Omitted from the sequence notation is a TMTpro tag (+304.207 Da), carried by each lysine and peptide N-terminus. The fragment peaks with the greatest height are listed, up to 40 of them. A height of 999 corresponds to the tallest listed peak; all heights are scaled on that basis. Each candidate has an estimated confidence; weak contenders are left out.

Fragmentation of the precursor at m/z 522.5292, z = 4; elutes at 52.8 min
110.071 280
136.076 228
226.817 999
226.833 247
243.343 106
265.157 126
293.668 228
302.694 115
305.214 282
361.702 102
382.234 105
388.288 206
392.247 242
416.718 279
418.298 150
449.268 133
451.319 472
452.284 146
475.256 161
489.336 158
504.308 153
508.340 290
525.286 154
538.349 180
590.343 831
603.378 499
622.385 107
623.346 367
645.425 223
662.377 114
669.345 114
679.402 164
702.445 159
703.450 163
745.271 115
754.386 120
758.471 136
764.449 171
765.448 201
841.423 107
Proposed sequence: SHGYTVIENLGSHGVGR
Reliability: highly likely, 90%
PTMs: only the fixed ones; Matched intensity: 23%; Bond coverage: 6 of 16; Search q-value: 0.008; Source protein: Methionine aminopeptidase (map, Q6MQ36); Location: 156-172; Protein's organism: Bdellovibrio bacteriovorus; Precursor neutral mass: 2086.088 Da; Stretches of unproven order: Y4-V6, I7-L10, G11-S12, H13-R17
Matched peaks:
525.29: y5
669.35: y7
392.25: b1
265.16: b2^2
293.67: b3^2
475.26: b6^2
416.72: b5-H2O^2
110.07: H immonium
136.08: Y immonium
305.21: cleaved tag

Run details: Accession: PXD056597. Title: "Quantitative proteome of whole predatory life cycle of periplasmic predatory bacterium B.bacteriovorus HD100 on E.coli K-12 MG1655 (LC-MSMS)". Sample species: Bdellovibrio bacteriovorus HD100. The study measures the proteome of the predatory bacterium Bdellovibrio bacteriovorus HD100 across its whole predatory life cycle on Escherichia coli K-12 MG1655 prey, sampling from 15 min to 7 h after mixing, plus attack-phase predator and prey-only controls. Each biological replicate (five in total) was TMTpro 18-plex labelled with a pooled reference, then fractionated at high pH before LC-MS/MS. Proteolytic enzyme: trypsin. Acquisition instrument: Orbitrap Fusion Lumos.